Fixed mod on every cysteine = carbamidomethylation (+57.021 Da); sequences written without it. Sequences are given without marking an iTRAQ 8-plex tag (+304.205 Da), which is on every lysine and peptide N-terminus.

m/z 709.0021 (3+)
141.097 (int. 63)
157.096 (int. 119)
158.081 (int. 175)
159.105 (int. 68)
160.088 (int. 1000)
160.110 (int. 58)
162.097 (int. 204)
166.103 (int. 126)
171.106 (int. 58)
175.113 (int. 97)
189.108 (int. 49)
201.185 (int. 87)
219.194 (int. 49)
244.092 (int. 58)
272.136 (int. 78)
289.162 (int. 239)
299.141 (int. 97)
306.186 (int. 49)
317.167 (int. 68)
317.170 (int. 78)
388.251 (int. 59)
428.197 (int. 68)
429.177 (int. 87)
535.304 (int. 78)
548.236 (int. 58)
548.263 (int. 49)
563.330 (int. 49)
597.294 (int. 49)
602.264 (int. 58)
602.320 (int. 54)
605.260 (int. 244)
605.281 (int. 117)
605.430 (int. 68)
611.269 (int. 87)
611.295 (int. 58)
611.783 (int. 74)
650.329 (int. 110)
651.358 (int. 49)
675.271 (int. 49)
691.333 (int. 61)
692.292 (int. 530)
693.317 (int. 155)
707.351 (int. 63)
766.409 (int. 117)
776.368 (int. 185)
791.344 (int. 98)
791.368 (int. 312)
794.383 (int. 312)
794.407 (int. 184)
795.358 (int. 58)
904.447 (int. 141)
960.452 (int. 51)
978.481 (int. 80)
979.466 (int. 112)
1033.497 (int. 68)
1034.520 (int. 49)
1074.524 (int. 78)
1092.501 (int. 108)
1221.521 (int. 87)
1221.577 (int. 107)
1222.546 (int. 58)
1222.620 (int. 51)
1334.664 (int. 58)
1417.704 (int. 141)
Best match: TEDGSPSNELVSGGSDNR
Chance of being right: 99%
Modified residues: only the fixed ones | Precursor error: -1.4 ppm | Explained intensity: 38% | Bond coverage: 12 of 17 | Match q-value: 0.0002 | Neutral mass: 2123.984 Da | Order taken from the database: T1-E2, P6-S7, G14-D16, N17-R18
Annotation: 272.136 y2-NH3; 289.162 y2; 535.304 b2; 548.236 y5; 605.260 y6; 650.329 b3; 675.271 y7-NH3; 692.292 y7; 707.351 b4; 776.368 b5-H2O; 791.368 y8; 794.383 b5; 904.447 y9; 960.452 b7-H2O; 978.481 b7; 1033.497 y10; 1092.501 b8; 1221.577 b9; 1334.664 b10

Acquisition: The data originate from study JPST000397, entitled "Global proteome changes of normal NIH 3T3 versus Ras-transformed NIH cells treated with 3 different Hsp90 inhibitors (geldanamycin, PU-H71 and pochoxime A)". The sample under study is from Mus musculus. The proteins had been digested by trypsin. Instrument used: TripleTOF 5600.